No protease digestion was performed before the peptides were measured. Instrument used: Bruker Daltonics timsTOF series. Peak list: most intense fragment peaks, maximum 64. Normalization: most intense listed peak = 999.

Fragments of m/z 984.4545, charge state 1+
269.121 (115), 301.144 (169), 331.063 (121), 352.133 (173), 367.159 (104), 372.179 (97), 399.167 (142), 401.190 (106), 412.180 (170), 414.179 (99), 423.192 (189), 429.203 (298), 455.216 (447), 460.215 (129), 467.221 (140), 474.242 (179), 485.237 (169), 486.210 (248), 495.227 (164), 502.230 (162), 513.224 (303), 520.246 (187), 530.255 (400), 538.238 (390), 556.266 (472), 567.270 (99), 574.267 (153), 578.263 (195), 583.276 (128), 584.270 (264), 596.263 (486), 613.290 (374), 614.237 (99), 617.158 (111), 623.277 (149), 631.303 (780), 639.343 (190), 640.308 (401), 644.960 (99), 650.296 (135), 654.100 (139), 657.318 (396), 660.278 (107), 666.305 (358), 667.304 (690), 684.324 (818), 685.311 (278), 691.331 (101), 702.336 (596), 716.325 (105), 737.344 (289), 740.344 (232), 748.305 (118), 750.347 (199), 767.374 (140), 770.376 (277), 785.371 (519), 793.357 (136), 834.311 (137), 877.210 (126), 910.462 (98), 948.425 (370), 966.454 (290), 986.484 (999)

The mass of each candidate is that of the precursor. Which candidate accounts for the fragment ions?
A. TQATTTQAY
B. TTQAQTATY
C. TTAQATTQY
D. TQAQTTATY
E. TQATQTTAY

Answer: D, TQAQTTATY.

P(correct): 99%
Ions assigned: 684.324 = y6+; 631.303 = b6+; 667.304 = y6-NH3+; 702.336 = b7+; 785.371 = b8-H2O+; 556.266 = y5+; 455.216 = y4+; 530.255 = b5+; 538.238 = y5-H2O+; 613.290 = b6-H2O+; 666.305 = y6-H2O+; 513.224 = b5-NH3+; 429.203 = b4+; 966.454 = p-H2O+; 737.344 = y7-H2O+; 685.311 = b7-NH3+; 412.180 = b4-NH3+; 301.144 = b3+